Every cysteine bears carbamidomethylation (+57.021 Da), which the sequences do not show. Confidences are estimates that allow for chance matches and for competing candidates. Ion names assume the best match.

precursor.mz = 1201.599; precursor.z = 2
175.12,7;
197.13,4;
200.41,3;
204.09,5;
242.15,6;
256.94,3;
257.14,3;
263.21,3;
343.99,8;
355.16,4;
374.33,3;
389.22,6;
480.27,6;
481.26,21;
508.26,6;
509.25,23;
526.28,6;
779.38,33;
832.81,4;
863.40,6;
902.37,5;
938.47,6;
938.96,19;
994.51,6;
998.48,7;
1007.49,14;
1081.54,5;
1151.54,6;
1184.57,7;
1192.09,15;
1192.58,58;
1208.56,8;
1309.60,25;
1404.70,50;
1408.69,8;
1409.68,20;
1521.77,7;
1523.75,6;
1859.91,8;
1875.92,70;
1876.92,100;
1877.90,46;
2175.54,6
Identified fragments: y1 +R = 175.12; y7 = 779.38; y10 +KED = 1151.54; y11 +G = 1208.56; y12 +T = 1309.60; y13 +V = 1408.69; y14 +L = 1521.77; y17 +PEQ = 1875.92; y17(2+) = 938.47; b2 +QL = 242.15; b3 +F = 389.22; b4 +H = 526.28; y18-17(2+) = 998.48; b4-18 = 508.26; b4-17 = 509.25; b7-17 = 863.40; parent-18(2+) = 1192.09; parent-17(2+) = 1192.58; internal-PEQ = 355.16; y17(2+) 13C = 938.96; y13 13C = 1409.68; y17 13C = 1876.92
Proposed peptide: QLFHPEQLVTGKEDAANNYAR picked at isotope +1
Match confidence: 90%
Not ruled out: none close
Matched intensity: 67%
Backbone bonds with an ion: 10 of 20
Stretches of unproven order: Q1-L2, P5-Q7, K12-D14, A15-A20

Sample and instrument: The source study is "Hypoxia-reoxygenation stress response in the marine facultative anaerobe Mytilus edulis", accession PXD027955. Source species: Mytilus edulis. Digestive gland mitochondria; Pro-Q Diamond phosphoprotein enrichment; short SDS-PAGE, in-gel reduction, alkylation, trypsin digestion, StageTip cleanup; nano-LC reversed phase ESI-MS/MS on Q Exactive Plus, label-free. Conditions of this sample: material: digestive gland mitochondria; extract: phosphoprotein enrichment; treatment: hypoxia-reoxygenation (10 min anoxia, 15 min reoxygenation). Cleavage enzyme: trypsin.